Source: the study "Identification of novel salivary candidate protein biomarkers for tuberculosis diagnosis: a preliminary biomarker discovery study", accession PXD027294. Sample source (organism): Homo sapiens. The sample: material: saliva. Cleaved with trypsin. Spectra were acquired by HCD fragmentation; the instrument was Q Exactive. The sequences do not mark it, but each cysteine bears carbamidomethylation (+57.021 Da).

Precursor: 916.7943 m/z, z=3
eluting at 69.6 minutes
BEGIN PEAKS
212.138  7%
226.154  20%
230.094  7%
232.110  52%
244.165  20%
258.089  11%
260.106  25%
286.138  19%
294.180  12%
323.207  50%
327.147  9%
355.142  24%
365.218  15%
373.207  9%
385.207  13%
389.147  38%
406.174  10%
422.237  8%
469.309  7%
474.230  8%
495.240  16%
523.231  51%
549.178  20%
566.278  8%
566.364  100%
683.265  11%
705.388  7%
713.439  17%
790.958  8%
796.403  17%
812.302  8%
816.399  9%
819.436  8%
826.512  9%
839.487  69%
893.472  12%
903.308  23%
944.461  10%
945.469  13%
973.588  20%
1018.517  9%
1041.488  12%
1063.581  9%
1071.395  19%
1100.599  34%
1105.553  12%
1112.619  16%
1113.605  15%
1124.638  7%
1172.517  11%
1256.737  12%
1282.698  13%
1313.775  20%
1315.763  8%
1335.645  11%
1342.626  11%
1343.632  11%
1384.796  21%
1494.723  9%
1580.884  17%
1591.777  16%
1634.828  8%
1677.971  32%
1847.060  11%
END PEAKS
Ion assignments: y2 +PK (244.165), y4 +PK (469.309), y5 +P (566.364), y6 +F (713.439), y7 +L (826.512), y8 +F (973.588), y11 +PSV (1256.737), y12 +G (1313.775), y13 +A (1384.796), y15^2 +PV (790.958), y16 +P (1677.971), y16^2 (839.487), y21^2 (1100.599), b2 +CV (260.106), b3 +E (389.147), b4 +C (549.178), b7 +PPC (903.308), b9 +PA (1071.395), y2-H2O (226.154), a2 (232.110), internal CP-CO (230.094), internal CP (258.089), internal PPV (294.180), internal PPK (323.207), internal CPP (355.142), internal APPV (365.218), internal PPVAG (422.237), internal PPCPA (523.231)
Likeliest peptide: CVECPPCPAPPVAGPSVFLFPPKPK (99%)
Chemical formula: C127H194N30O32S3
Monoisotopic mass: 2747.3638 Da
Matched intensity: 65%
Source protein: Immunoglobulin heavy constant gamma 2 (IGHG2, P01859)
Location: 103-127
Protein's organism: Homo sapiens
Neutral mass: 2747.361 Da
Order not shown by the fragments: C1-V2, P5-C7, P8-A9, P11-V12, P15-V17, P22-K23, P24-K25